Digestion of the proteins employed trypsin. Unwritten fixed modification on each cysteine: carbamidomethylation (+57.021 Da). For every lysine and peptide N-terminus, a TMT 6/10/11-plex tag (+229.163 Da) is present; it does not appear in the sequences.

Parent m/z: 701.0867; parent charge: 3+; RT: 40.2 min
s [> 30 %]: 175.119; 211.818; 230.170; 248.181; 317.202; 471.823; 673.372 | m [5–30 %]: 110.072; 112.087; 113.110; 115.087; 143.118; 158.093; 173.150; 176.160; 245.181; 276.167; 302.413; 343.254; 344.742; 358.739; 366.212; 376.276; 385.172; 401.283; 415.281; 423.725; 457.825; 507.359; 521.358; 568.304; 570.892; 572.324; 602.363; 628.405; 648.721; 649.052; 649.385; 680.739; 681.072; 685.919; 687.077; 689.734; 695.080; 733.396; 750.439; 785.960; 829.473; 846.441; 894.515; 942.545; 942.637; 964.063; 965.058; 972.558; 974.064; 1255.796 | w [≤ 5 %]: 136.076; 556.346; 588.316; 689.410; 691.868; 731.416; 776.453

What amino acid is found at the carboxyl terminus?
R, that is, arginine.

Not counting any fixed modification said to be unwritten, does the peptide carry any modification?
Nope.

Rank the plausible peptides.
EKILVVDDEASIRR
Est. probability: 0.98

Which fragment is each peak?
112.087,Imm-R-NH3
158.093,y1-NH3+
175.119,y1+
230.170,tag ion
358.739,b2++
366.212,y6++
415.281,b3++
423.725,y7++
471.823,b4++
521.358,b5++
570.892,b6++
628.405,b7++
685.919,b8++
695.080,parent-H2O+++
731.416,y6+
750.439,b9++
785.960,b10++
829.473,b11++
846.441,y7+
942.637,b4+
964.063,b13++
1255.796,b7+

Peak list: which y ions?
y1, y6 and y7.

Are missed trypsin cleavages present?
The count is 2, after K2 and R13.